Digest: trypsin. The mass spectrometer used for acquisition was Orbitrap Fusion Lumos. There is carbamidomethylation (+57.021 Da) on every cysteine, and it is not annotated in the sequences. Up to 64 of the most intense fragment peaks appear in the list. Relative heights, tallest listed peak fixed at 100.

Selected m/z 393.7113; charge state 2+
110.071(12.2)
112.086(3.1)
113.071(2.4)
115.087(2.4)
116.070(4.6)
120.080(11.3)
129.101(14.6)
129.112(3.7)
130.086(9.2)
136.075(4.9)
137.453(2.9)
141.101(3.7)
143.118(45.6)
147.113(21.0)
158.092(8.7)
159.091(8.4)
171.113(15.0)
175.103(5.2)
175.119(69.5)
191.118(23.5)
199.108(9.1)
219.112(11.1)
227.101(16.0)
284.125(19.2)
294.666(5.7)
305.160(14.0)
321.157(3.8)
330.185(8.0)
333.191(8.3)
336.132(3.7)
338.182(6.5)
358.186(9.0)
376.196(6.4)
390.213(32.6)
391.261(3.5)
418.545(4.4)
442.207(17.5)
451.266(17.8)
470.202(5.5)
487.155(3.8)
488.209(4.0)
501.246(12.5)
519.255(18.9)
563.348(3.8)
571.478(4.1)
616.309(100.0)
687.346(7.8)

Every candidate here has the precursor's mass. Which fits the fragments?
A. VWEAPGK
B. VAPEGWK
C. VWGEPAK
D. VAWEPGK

Which one? B, VAPEGWK.

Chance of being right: 99%
Peak assignments: y(1) at 147.113 | y(2) at 333.191 | y(3) at 390.213 | y(4) at 519.255 | y(5) at 616.309 | y(6) at 687.346 | b(2) at 171.113 | y(1)-18 at 129.101 | y(1)-17 at 130.086 | y(4)-18 at 501.246 | a(2) at 143.118 | internal PE-28 at 199.108 | internal PE at 227.101 | internal PEG at 284.125 | internal PEGW at 470.202 | imm W at 159.091